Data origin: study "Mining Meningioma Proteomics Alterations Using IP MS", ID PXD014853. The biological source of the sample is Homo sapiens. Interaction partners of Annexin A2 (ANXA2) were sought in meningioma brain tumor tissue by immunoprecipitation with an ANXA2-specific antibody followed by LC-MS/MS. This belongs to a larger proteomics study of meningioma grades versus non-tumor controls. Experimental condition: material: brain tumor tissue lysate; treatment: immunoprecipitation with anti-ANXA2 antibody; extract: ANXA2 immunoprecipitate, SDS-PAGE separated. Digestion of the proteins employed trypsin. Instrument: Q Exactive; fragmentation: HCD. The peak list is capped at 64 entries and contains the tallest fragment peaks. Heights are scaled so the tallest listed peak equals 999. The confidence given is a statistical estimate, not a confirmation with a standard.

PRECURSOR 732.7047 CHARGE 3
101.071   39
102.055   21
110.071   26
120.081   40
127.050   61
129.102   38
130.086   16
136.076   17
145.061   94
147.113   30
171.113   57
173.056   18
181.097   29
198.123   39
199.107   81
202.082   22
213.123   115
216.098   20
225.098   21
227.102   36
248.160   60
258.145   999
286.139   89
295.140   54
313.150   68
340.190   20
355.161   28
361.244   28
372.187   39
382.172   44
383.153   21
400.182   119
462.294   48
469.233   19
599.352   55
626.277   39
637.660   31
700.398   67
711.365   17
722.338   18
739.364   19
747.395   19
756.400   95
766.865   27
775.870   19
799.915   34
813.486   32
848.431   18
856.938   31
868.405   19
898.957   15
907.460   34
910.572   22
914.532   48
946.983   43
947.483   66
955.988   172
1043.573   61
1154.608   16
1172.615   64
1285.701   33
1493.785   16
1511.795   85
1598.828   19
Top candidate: [+57.0215]-DIPTNSPELEETLTHTITK
Estimated probability: 70%
Lower-ranked matches: D[+57.0215]IPTNSPELEETLTHTITK (20%)
Localization is not certain.
Source protein: Kininogen-1 (KNG1, P01042) | Location: 270-288 | Species: Homo sapiens
Assigned peaks (top candidate):
mz,ion
102.055,E immonium
110.071,H immonium
129.102,y1-H2O
130.086,y1-NH3
145.061,a1
147.113,y1
171.113,internal PT-CO
173.056,b1
181.097,internal PT-H2O
199.107,internal PT
202.082,internal NS
216.098,internal TN
227.102,internal PE
248.160,y2
258.145,a2
286.139,b2
295.140,internal PTN-H2O
313.150,internal PTN
361.244,y3
400.182,internal PTNS
462.294,y4
599.352,y5
626.277,internal PTNSPE
637.660,y17+++
700.398,y6
747.395,y13-H2O++
756.400,y13++
799.915,y14++
813.486,y7
848.431,y15-NH3++
856.938,y15++
898.957,y16-NH3++
907.460,y16++
914.532,y8
946.983,y17-H2O++
947.483,y17-NH3++
955.988,y17++
1043.573,y9
1154.608,y10-H2O
1172.615,y10
1285.701,y11
1493.785,y13-H2O
1511.795,y13
1598.828,y14